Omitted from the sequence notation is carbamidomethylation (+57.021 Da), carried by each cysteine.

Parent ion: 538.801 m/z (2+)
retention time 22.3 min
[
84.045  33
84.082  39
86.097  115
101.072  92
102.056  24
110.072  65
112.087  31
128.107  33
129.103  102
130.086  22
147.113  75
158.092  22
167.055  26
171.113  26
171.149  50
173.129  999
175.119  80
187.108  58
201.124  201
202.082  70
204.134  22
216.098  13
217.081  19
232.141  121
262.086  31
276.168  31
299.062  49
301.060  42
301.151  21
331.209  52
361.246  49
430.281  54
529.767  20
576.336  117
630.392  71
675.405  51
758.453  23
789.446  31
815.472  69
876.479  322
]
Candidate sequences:
- TVSNVSQTLK (99%)
Modifications: none | Molecular formula: C45H81N13O17 | From protein: Two component transcriptional regulator, LuxR family (Pden_1784, A1B2Y7) | Position in protein: 189-198 | Taxon: Paracoccus denitrificans | Precursor neutral mass: 1075.587 Da
Fragment matches: 173.129 [a2], 876.479 [y8], 201.124 [b2], 576.336 [y5], 86.097 [immonium L/I], 129.103 [y1-H2O], 101.072 [immonium Q], 147.113 [y1], 202.082 [int SN], 187.108 [int VS], 675.405 [y6], 361.246 [y3], 84.082 [immonium K-NH3], 84.045 [immonium Q-NH3], 789.446 [y7], 130.086 [y1-NH3], 301.151 [int VSN], 216.098 [int SQ]

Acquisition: The material is from Paracoccus denitrificans PD1222. The study asks how marine Proteobacteria assimilate glyoxylate derived from glycolate, and proposes the β-hydroxyaspartate cycle. The proteome of Paracoccus denitrificans grown on glycolate was compared with growth on succinate, with four replicate cultures per carbon source. Conditions of this sample: strain: PD1222; material: cells; time: mid-exponential phase; extract: SDS lysate, tryptic peptides (SP3). enzyme=trypsin. Note that the instrument was Q Exactive.